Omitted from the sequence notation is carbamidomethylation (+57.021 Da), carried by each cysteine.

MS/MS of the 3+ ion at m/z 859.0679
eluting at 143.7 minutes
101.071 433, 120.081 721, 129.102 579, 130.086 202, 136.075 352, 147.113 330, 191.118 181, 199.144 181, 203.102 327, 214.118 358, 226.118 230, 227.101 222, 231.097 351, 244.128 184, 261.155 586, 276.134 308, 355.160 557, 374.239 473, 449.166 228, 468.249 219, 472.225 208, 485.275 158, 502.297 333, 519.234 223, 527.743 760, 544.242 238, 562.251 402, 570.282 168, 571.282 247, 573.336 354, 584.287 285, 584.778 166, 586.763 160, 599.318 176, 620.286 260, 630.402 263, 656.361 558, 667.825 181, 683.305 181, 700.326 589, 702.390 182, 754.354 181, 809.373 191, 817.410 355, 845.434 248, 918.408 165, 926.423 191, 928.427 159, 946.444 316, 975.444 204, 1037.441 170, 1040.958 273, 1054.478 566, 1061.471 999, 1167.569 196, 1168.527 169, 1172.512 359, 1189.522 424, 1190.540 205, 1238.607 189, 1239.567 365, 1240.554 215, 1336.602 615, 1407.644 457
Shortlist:
- VNDNKEPEQIAFQDEDEAQLNK picked at isotope +1, probability 0.90
Modified residues: none
Monoisotopic mass: 2573.1882 Da
Source protein: Chromatin assembly factor 1 subunit B (CHAF1B, Q13112)
Precursor neutral mass: 2574.182 Da (M+1 peak)
Order not fixed by the main ion series: V1-N2, D3-K5, P7-E8, D16-E17
Identified fragments:
| m/z | ion |
|---|---|
| 101.071 | immonium Q |
| 120.081 | immonium F |
| 129.102 | y1-18 |
| 130.086 | y1-17 |
| 147.113 | y1 |
| 214.118 | b2 |
| 227.101 | EP internal |
| 244.128 | y2-17 |
| 261.155 | y2 |
| 276.134 | FQ internal |
| 355.160 | PEQ internal |
| 374.239 | y3 |
| 485.275 | y4-17 |
| 502.297 | y4 |
| 519.234 | b9-17^2 |
| 527.743 | b9^2 |
| 571.282 | b5 |
| 573.336 | y5 |
| 584.287 | b10^2 |
| 586.763 | y10-17^2 |
| 683.305 | b6-17 |
| 700.326 | b6 |
| 817.410 | y7 |
| 926.423 | b8 |
| 928.427 | y8-18 |
| 946.444 | y8 |
| 1037.441 | b9-17 |
| 1054.478 | b9 |
| 1061.471 | y9 |
| 1167.569 | b10 |
| 1172.512 | y10-17 |
| 1189.522 | y10 |
| 1238.607 | b11 |
| 1336.602 | y11 |
| 1407.644 | y12 |

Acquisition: Origin (species): Homo sapiens. Recorded for this sample: material: cell line; strain: TYKNUCP. Proteins were subjected to digestion with trypsin. Which fragmentation method? HCD.